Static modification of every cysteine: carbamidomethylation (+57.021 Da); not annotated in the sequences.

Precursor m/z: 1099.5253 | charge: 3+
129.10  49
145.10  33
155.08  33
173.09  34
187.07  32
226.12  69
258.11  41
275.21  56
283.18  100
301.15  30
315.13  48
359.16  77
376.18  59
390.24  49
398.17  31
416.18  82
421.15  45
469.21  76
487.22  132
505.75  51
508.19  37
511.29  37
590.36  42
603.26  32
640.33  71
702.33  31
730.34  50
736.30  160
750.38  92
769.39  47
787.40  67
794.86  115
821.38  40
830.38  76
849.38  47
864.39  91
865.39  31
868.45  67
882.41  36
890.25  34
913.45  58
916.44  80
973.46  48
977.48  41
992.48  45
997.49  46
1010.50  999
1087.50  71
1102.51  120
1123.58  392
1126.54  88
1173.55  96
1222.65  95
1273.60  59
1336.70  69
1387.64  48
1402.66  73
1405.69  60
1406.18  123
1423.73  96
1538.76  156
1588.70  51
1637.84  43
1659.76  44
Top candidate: ATADQPGKVEEFEGEAVDSNVLPYCSIDKK
P(correct): 99%
PTMs: only the fixed ones
Calculated mass: 3295.5555 Da
Error: -0.4 ppm
Bonds covered: 23 of 29
Source protein: PGR5-like protein 1A (KIW84_042086, A0A9D4XBN5)
Location: 91-120
Protein's organism: Pisum sativum
Peak annotations: 275.21 is y2 | 390.24 is y3 | 590.36 is y5 | 750.38 is y6 | 913.45 is y7 | 1010.50 is y8 | 505.75 is y8(2+) | 1123.58 is y9 | 1222.65 is y10 | 1336.70 is y11 | 1423.73 is y12 | 1538.76 is y13 | 1637.84 is y14 | 1405.69 is y25(2+) | 173.09 is b2 | 359.16 is b4 | 487.22 is b5 | 769.39 is b8 | 868.45 is b9 | 997.49 is b10 | 1126.54 is b11 | 1273.60 is b12 | 1402.66 is b13 | 730.34 is b14(2+) | 1588.70 is b15 | 794.86 is b15(2+) | 1659.76 is b16 | 830.38 is b16(2+) | 1087.50 is b21(2+) | 129.10 is y1-H2O | 992.48 is y8-H2O | 155.08 is b2-H2O | 226.12 is b3-H2O | 469.21 is b5-H2O | 821.38 is b16-H2O(2+) | 145.10 is a2 | 187.07 is int(AD) | 258.11 is int(GEA) | 283.18 is int(PGK) | 301.15 is int(SNV) | 315.13 is int(ADQ) | 398.17 is int(DQPG) | 416.18 is int(TADQ) | 421.15 is int(PYC) | 508.19 is int(PYCS) | 511.29 is int(PGKVE) | 640.33 is int(PGKVEE) | 736.30 is int(PYCSID) | 1406.18 is y25(2+)+i

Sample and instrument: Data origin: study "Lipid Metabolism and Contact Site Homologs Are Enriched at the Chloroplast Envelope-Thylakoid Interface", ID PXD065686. Species of origin: Lathyrus oleraceus. Recorded for this sample: material: chloroplast membrane fraction; extract: sucrose gradient membrane fraction, in-gel tryptic digest. The proteins were cleaved with trypsin. Mass spectrometer used: Orbitrap Eclipse.